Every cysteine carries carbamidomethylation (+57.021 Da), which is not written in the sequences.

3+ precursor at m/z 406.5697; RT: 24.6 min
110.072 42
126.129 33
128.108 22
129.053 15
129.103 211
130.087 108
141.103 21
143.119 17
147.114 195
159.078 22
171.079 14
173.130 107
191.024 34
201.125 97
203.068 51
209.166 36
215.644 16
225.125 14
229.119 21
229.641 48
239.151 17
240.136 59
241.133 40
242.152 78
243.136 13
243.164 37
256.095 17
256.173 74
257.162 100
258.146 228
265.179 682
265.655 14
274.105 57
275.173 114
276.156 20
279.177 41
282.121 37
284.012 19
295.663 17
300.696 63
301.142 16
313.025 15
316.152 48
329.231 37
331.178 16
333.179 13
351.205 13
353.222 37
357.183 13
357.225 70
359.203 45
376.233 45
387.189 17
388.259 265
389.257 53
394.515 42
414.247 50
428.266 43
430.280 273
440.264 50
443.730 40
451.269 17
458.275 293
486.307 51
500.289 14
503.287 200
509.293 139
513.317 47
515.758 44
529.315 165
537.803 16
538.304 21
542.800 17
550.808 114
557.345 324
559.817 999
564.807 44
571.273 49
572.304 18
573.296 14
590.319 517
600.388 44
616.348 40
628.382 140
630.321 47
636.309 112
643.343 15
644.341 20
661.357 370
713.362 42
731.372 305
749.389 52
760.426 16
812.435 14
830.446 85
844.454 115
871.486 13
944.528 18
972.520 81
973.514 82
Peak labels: {"147.114": "y1 +K", "275.173": "y2 +Q", "388.259": "y3 +L", "503.287": "y4 +D", "590.319": "y5 +S", "295.663": "y5²⁺", "661.357": "y6 +A", "331.178": "y6²⁺", "760.426": "y7 +V", "509.293": "y9²⁺ +RT", "201.125": "b2 +SL", "357.225": "b3 +R", "458.275": "b4 +T", "229.641": "b4²⁺", "557.345": "b5 +V", "279.177": "b5²⁺", "628.382": "b6 +A", "830.446": "b8 +SD", "129.103": "y1-H2O", "130.087": "y1-NH3", "257.162": "y2-H2O", "258.146": "y2-NH3", "572.304": "y5-H2O", "573.296": "y5-NH3", "643.343": "y6-H2O", "844.454": "y8-NH3", "500.289": "y9-H2O²⁺", "440.264": "b4-H2O", "812.435": "b8-H2O", "173.130": "a2", "329.231": "a3", "430.280": "a4", "600.388": "a6", "159.078": "int. AS", "203.068": "int. SD", "229.119": "int. DL", "242.152": "int. LQ", "256.095": "int. ASD-H2O", "274.105": "int. ASD", "316.152": "int. SDL", "387.189": "int. ASDL", "428.266": "int. RTVA"}
Likeliest peptide: SLRTVASDLQK
Reliability: confident
Precursor mass error: +8.0 ppm | Intensity explained: 53% | Protein match: SH3 domain-binding protein 5-like (SH3BP5L, Q7L8J4) | Location: 337-347 | Protein's organism: Homo sapiens | Stretches of unproven order: S1-L2

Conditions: Sample organism: Homo sapiens. The fragments were produced by HCD.